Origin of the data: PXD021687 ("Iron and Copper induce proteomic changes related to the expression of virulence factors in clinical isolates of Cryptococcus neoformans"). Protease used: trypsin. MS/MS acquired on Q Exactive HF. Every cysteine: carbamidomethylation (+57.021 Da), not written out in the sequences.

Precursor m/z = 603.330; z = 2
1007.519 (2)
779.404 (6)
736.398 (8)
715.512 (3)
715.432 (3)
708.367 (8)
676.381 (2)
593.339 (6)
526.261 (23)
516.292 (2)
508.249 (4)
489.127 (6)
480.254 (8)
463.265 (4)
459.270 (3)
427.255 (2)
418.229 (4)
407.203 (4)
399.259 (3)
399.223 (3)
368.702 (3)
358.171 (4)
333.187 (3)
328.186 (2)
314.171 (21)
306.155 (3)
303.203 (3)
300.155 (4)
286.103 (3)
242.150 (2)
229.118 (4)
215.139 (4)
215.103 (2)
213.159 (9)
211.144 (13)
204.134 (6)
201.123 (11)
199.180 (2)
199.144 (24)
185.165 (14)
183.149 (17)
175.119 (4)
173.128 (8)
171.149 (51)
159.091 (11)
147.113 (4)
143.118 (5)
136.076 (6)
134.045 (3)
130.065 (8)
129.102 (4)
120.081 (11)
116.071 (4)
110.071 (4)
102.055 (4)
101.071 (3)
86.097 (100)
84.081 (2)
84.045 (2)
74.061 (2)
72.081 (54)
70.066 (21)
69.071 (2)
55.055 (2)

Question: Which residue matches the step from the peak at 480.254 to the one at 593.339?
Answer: The match is leucine or isoleucine (L/I): gap 113.085, residue mass 113.084.

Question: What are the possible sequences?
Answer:
1. VVDLADIFTGR 99%

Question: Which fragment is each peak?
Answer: 175.119 y1, 333.187 y3, 480.254 y4, 593.339 y5, 708.367 y6, 779.404 y7, 1007.519 y9, 199.144 b2, 314.171 b3, 427.255 b4, 171.149 a2, 399.259 a4, 201.123 int DL-CO, 215.103 int VD, 229.118 int DL, 300.155 int DLA, 328.186 int VDL, 399.223 int VDLA, 72.081 immonium V, 74.061 immonium T, 86.097 immonium L/I, 120.081 immonium F

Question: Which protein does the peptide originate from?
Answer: Ran GTPase-activating protein 1 (CNAG_01197, J9VNF9), residues 63 to 73.

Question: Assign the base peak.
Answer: Identity of m/z 86.097: immonium L/I - the immonium ion of leucine or isoleucine.

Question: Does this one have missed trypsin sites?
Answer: The peptide contains none.